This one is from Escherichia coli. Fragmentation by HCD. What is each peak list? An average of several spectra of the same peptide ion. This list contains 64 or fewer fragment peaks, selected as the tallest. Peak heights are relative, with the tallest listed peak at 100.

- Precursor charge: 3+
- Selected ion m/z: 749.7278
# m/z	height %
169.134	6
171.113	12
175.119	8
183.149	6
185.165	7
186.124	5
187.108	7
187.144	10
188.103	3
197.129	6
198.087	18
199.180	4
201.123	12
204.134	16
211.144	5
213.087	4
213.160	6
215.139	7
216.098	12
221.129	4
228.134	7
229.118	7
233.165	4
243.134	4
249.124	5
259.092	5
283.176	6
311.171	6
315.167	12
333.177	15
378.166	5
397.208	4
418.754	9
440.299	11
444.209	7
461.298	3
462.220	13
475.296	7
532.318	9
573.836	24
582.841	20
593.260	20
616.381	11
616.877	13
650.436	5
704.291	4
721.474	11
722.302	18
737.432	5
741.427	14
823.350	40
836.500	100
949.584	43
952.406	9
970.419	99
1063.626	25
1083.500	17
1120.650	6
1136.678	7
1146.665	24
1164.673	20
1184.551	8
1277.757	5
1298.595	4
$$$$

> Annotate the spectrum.
y2 at 204.134, y3 at 333.177, y4 at 462.220, y5 at 593.260, y6 at 722.302, y7 at 823.350, y8 at 970.419, y9 at 1083.500, y10 at 1184.551, y11 at 1298.595, b2 at 171.113, b4 at 440.299, b6 at 650.436, b7 at 721.474, b8 at 836.500, b8++ at 418.754, b9 at 949.584, b9++ at 475.296, b10 at 1063.626, b10++ at 532.318, b11 at 1164.673, b11++ at 582.841, b12 at 1277.757, y2-H2O at 186.124, y2-NH3 at 187.108, y3-H2O at 315.167, y4-H2O at 444.209, y6-H2O at 704.291, y8-H2O at 952.406, b11-H2O at 1146.665, b11-H2O++ at 573.836, a11 at 1136.678, int. PL-CO at 183.149, int. TI-CO at 187.144, int. NT-CO at 188.103, int. TI-H2O at 197.129, int. NT-H2O at 198.087, int. DI-CO at 201.123, int. PL at 211.144, int. TI at 215.139, int. NT at 216.098, int. FT-CO at 221.129, int. IN at 228.134, int. DI at 229.118, int. FT at 249.124, int. EE at 259.092, int. FTE at 378.166, int. PLAD at 397.208

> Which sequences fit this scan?
VALRPLADINTIFTEMEEGK
Estimated probability: 0.99
Other contenders: none